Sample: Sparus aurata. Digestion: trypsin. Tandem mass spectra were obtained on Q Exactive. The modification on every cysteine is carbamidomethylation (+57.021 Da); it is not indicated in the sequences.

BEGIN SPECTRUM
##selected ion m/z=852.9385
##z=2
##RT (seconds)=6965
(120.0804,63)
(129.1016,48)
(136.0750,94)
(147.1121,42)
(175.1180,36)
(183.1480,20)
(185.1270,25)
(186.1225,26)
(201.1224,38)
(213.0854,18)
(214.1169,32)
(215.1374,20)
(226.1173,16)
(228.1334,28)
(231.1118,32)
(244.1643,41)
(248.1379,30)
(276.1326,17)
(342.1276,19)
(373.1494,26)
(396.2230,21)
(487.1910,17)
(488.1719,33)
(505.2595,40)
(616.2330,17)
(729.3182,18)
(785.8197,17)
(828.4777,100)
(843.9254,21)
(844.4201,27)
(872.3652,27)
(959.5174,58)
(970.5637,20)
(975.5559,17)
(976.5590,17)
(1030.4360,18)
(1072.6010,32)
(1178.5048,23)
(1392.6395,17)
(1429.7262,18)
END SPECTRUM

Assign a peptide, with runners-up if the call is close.
- QFNDQLMPLISSSPK, 99%

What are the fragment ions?
828.4777: y8
120.0804: imm. F
959.5174: y9
129.1016: y1-H2O
147.1121: y1
244.1643: y2
505.2595: y5
201.1224: int. IS
488.1719: b4-NH3
1072.6010: y10
248.1379: a2
844.4201: precursor-NH3^2
373.1494: b3-NH3
843.9254: precursor-H2O^2
1429.7262: y13
729.3182: b6-NH3
616.2330: b5-NH3
487.1910: b4-H2O
276.1326: b2

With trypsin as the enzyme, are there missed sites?
It has none.